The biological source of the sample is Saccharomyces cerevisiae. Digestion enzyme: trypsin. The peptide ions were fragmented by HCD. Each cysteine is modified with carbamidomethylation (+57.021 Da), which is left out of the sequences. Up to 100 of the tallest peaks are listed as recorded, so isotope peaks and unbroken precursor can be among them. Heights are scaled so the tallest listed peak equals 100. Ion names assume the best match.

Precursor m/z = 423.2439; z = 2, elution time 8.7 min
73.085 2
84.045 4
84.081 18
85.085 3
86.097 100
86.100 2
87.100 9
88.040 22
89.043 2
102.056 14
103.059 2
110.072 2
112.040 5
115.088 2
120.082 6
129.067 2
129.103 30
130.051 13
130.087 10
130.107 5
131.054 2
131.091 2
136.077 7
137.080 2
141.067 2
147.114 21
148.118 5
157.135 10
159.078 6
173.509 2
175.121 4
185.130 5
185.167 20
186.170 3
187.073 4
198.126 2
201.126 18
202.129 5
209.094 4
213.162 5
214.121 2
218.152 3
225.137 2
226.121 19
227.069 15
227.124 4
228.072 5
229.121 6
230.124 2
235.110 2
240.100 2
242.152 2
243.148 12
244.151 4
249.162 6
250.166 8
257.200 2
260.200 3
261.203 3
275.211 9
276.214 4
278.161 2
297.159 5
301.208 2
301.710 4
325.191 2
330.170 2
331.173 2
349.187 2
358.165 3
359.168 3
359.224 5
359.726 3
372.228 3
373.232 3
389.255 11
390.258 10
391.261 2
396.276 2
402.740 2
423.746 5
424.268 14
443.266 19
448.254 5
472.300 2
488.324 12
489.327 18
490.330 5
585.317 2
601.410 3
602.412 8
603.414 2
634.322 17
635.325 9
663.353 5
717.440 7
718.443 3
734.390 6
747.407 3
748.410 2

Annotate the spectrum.
147.114 (y1 +K); 275.211 (y2 +K); 389.255 (y3 +N); 488.324 (y4 +V); 601.410 (y5 +L); 301.208 (y5++); 130.051 (b1 +[+42.0106]-S); 358.165 (b3 +DL); 129.103 (y1-H2O); 130.087 (y1-NH3); 257.200 (y2-H2O); 372.228 (y3-NH3); 227.069 (b2-H2O); 102.056 (a1); 330.170 (a3); 84.081 (K-NH3 immonium); 86.097 (L/I immonium); 88.040 (D immonium); 85.085 (K-NH3 immonium isotope); 87.100 (L/I immonium isotope); 89.043 (D immonium isotope); 103.059 (a1 isotope); 130.107 (y1-H2O isotope); 131.054 (b1 isotope); 131.091 (y1-NH3 isotope); 148.118 (y1 isotope); 228.072 (b2-H2O isotope)

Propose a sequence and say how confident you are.
[+42.0106]-SDLVNKK
Chance of being right: 99%

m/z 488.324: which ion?
The peak at m/z 488.324 is the ion y4, which here means the last 4 residues (VNKK), charge 1+.